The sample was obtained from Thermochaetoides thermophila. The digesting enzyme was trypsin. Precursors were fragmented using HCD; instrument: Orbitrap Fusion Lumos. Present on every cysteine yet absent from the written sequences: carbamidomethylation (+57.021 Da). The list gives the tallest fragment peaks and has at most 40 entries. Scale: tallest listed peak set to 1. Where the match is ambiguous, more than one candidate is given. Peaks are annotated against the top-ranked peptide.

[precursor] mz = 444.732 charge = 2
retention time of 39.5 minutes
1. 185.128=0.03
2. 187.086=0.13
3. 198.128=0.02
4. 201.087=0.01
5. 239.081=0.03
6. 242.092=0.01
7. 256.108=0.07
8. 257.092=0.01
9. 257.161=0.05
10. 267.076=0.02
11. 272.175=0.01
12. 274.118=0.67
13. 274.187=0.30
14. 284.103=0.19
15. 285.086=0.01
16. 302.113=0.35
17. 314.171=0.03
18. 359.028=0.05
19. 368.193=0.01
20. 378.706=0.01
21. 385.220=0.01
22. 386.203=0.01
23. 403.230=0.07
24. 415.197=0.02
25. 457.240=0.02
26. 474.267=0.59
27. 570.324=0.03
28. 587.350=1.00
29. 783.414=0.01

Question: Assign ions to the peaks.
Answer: 274.187 = y2 | 403.230 = y3 | 474.267 = y4 | 587.350 = y5 | 302.113 = b2 | 415.197 = b3 | 257.161 = y2-NH3 | 385.220 = y3-H2O | 386.203 = y3-NH3 | 457.240 = y4-NH3 | 570.324 = y5-NH3 | 378.706 = y6-NH3(2+) | 284.103 = b2-H2O | 274.118 = a2 | 185.128 = int(LA) | 201.087 = int(AE) | 314.171 = int(LAE)

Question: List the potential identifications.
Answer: DWLAEVR - 99%

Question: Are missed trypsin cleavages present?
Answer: Missed sites: 0.

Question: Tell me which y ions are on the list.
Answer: y2, y3, y4 and y5.

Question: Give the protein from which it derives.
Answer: MICOS complex subunit MIC60 (CTHT_0073820, G0SHY5, Chaetomium thermophilum), residues 661 to 667.